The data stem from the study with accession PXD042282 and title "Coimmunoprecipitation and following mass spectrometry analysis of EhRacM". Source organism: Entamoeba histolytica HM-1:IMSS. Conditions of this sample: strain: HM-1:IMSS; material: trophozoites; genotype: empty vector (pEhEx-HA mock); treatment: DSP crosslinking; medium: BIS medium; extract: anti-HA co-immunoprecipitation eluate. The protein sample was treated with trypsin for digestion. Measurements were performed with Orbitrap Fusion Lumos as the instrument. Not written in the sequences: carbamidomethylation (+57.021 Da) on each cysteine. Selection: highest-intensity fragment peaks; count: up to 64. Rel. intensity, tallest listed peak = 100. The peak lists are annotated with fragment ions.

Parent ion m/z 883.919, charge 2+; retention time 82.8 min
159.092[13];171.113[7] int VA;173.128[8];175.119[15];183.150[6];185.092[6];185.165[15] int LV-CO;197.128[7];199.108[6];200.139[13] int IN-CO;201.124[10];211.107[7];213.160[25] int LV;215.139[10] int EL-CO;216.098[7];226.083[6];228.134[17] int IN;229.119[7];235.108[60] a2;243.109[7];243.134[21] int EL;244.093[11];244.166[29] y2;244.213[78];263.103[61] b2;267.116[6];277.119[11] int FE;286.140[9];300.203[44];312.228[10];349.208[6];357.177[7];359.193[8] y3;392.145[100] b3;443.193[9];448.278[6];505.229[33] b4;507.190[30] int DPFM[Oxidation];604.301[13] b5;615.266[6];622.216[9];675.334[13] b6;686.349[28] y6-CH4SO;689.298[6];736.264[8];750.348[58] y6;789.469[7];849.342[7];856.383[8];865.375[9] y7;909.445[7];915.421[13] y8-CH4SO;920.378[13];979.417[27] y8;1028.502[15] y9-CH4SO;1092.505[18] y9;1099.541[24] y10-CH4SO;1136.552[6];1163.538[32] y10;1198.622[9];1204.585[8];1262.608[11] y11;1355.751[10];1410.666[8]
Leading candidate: DFELVAINDPFM[Oxidation]DPK
P(correct): 99%
Explained intensity: 63%; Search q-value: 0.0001; Source protein: Glyceraldehyde-3-phosphate dehydrogenase (EHI_008200, C4LVR9); Protein positions: 26-40; Taxon: Entamoeba histolytica; Measured neutral mass: 1765.823 Da